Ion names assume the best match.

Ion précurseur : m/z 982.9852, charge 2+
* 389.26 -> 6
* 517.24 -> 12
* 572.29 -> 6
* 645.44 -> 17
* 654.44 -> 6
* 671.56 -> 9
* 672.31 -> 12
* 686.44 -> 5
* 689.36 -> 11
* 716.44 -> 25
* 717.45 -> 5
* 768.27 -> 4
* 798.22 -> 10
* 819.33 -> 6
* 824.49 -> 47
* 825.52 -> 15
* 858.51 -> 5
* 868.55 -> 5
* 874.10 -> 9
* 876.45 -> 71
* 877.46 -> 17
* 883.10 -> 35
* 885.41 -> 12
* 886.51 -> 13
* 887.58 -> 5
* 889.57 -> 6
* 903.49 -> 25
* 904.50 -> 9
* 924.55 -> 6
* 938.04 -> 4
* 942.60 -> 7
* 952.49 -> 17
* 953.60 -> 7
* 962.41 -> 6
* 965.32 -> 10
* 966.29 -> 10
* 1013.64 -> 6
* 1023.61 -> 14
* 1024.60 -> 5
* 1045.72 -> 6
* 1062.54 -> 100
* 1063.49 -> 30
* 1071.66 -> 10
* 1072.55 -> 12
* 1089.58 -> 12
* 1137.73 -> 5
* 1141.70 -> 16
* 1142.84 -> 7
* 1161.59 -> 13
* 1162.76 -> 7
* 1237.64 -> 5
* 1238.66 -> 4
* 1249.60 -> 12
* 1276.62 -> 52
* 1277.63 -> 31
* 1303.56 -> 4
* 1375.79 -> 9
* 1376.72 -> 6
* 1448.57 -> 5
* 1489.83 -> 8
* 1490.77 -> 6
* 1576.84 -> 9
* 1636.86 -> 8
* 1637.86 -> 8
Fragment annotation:
* 389.26 = y3
* 517.24 = y4
* 572.29 = b5-18
* 645.44 = y5
* 672.31 = b6-17
* 689.36 = b6
* 716.44 = y6
* 717.45 = y6 13C
* 858.51 = y7-18
* 874.10 = y14-18^2+
* 876.45 = y7
* 877.46 = y7 13C
* 883.10 = y14^2+
* 885.41 = b8-18
* 886.51 = b8-17
* 887.58 = b8-17 13C
* 903.49 = b8
* 904.50 = b8 13C
* 1062.54 = y8
* 1063.49 = y8 13C
* 1071.66 = b9-18
* 1072.55 = b9-17
* 1089.58 = b9
* 1161.59 = y9
* 1162.76 = y9 13C
* 1249.60 = b10
* 1276.62 = y10
* 1277.63 = y10 13C
* 1303.56 = b11-17
* 1375.79 = y11
* 1376.72 = y11 13C
* 1448.57 = b12
* 1489.83 = y12
* 1490.77 = y12 13C
* 1576.84 = b13
* 1636.86 = y13
* 1637.86 = y13 13C
Candidate: TVQFNVDVWC(+57.02)AQQTLR (almost certain)
Elemental formula: C86H133N25O26S | Monoisotopic mass: 1963.9574 Da | Error: -0.8 ppm | Matched intensity: 72% | Bond coverage: 12 of 15 | From protein: Uncharacterized protein (Tb08.4A8.150, Q57UZ6) | Location: 81-96 | Organism: Trypanosoma brucei

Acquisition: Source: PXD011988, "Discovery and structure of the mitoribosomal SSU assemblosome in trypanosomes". organism=Trypanosoma brucei brucei TREU927. Sample conditions: strain: TREU927; material: affinity-purified mitoribosomal small subunit assembly intermediate. The peptides result from digestion with trypsin. Instrument: LTQ Orbitrap Elite. Expect fragment mass errors of up to 0.5 m/z.